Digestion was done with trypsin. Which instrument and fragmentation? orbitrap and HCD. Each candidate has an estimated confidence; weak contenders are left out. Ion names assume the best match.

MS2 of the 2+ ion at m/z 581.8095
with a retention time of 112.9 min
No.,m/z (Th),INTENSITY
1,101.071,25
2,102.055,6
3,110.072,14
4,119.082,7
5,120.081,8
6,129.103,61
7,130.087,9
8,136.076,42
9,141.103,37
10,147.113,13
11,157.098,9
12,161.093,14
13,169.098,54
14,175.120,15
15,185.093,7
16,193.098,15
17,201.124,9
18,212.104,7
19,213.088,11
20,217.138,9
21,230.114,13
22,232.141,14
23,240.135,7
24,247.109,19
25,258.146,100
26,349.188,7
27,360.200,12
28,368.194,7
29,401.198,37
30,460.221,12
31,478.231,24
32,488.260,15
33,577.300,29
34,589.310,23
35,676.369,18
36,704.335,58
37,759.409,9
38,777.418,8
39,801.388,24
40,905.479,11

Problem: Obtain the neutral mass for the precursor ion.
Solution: 1161.604 Da, i.e. (m/z − 1.00728) × 2.

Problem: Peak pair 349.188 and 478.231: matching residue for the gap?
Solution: With a residue mass of 129.043, glutamate (E) matches the gap of 129.043.

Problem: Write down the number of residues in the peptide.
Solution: 11 residues long.

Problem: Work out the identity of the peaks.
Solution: {"immonium Q": 101.071, "immonium E": 102.055, "immonium Y": 136.076, "y(2)+": 161.093, "a(2)+": 193.098, "y(3)-H2O+": 240.135, "y(3)+": 258.146, "b(3)+": 349.188, "y(4)-H2O+": 368.194, "b(4)-H2O+": 460.221, "b(4)+": 478.231, "b(5)+": 577.300, "b(6)+": 676.369, "b(7)-H2O+": 759.409, "b(7)+": 777.418, "b(8)+": 905.479}

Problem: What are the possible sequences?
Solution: GYKEVVTQPAA, almost certain, 99%